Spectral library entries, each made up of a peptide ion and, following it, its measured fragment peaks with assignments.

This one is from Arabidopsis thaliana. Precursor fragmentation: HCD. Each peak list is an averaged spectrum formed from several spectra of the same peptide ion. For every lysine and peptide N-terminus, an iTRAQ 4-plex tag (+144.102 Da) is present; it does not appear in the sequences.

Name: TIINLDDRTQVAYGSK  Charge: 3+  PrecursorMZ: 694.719
```
101.086 [8]
110.069 [6]
136.073 [16] <imm. Y>
145.106 [78] <whole tag>
158.089 [4]
163.116 [10]
175.116 [11]
187.140 [24]
199.176 [7]
200.136 [9]
202.126 [8]
212.101 [4] <internal-TQ-H2O>
215.135 [8]
218.158 [77] <a1>
228.137 [21]
228.178 [12]
230.109 [9] <internal-TQ>
246.152 [100] <b1>
255.104 [10]
291.209 [73] <y1>
315.207 [6]
331.240 [12] <a2>
358.251 [7]
359.234 [55] <b2>
378.239 [35] <y2>
379.250 [4]
435.260 [64] <y3>
444.324 [9] <a3>
444.586 [13]
445.749 [55]
472.316 [17] <b3>
568.805 [5] <y9-NH3²⁺>
577.315 [35] <y9²⁺>
586.356 [19] <b4>
598.319 [42] <y4>
626.318 [6] <y10-NH3²⁺>
634.827 [51] <y10²⁺>
657.852 [6] <b10²⁺>
669.355 [45] <y5>
699.436 [7] <b5>
768.425 [13] <y6>
797.370 [5]
805.898 [9] <y13²⁺>
814.450 [6]
862.442 [11] <y14²⁺>
881.439 [7]
896.479 [6] <y7>
919.491 [6]
969.512 [8]
992.497 [4]
996.460 [11]
1009.522 [12]
1107.517 [4]
1124.545 [15]
```
Confidence in the match: confident

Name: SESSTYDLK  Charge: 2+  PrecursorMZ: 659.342
```
136.076 [5] <imm. Y>
145.109 [31] <whole tag>
175.120 [2]
204.146 [12] <a1>
214.132 [2]
216.147 [2]
217.082 [3] <internal-ES>
228.183 [4]
232.142 [19] <b1>
237.124 [2] <internal-TY-CO>
246.194 [5]
260.196 [2]
265.118 [2] <internal-TY>
290.216 [2]
291.216 [67] <y1>
301.200 [4]
313.392 [1]
333.190 [8] <a2>
361.185 [13] <b2>
380.149 [3] <internal-TYD>
386.288 [2] <y2-H2O>
403.298 [2]
404.300 [100] <y2>
420.223 [6] <a3>
430.207 [11] <b3-H2O>
444.273 [24]
444.506 [3]
445.765 [3]
448.216 [11] <b3>
487.226 [2]
499.229 [5]
507.256 [2] <a4>
517.240 [7] <b4-H2O>
519.325 [8] <y3>
535.248 [4] <b4>
600.276 [7]
618.286 [9] <b5-H2O>
682.392 [5] <y4>
781.349 [2] <b6-H2O>
783.436 [2] <y5>
870.477 [2] <y6>
914.389 [9] <b7>
957.500 [2] <y7>
1173.588 [4]
```
Confidence in the match: confident